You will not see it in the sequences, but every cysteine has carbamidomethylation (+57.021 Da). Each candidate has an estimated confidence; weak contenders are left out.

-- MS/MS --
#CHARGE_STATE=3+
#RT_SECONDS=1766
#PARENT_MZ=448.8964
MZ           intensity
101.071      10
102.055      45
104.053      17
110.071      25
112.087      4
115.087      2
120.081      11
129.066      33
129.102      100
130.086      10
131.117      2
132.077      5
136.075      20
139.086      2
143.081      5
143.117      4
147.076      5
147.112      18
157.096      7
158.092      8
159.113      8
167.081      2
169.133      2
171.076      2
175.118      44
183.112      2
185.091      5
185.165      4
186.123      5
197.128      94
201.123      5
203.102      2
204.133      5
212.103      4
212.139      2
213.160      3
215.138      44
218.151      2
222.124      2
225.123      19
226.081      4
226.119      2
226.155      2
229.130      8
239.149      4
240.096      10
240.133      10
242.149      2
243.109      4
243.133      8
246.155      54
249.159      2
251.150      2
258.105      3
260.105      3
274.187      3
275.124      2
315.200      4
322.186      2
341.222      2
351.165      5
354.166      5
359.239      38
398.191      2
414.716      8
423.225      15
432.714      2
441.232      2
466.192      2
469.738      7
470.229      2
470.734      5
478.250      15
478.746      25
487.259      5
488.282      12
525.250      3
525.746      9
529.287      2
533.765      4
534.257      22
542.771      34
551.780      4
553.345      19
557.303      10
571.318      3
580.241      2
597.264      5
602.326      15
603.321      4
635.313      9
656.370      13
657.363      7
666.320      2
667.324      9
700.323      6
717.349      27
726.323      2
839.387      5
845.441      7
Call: EIEQKDNEIAR, firm, 99%
Elemental formula: C55H93N17O22 | Monoisotopic mass: 1343.6681 Da | Mass error: -0.5 ppm | Explained intensity: 44% | From protein: Geminin (GMNN, O75496) | Protein positions: 123-133 | Neutral mass: 1343.667 Da | Stretches of unproven order: E1-I2
Peak labels: 175.118: y1, 246.155: y2, 359.239: y3, 488.282: y4, 602.326: y5, 717.349: y6, 845.441: y7, 423.225: y7^2, 487.259: y8^2, 551.780: y9^2, 243.133: b2, 158.092: y1-17, 229.130: y2-17, 700.323: y6-17, 414.716: y7-17^2, 478.250: y8-18^2, 478.746: y8-17^2, 542.771: y9-18^2, 225.123: b2-18, 354.166: b3-18, 726.323: b6-17, 839.387: b7-18, 102.055: a1, 215.138: a2, 240.096: int EQ-18, 258.105: int EQ, 101.071: Imm-Q, 112.087: Imm-R-17

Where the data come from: The sample is from Homo sapiens. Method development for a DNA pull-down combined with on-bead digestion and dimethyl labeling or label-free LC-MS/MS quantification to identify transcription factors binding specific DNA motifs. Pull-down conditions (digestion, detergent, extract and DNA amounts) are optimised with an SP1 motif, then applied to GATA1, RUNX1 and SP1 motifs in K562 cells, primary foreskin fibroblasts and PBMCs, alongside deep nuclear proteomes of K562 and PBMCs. Conditions of this sample: strain: K562; treatment: none (nuclear proteome); extract: nuclear extract, FASP digest; method: label-free, UPS2 spike-in. Enzymatic digestion was performed using trypsin. Fragmentation by HCD.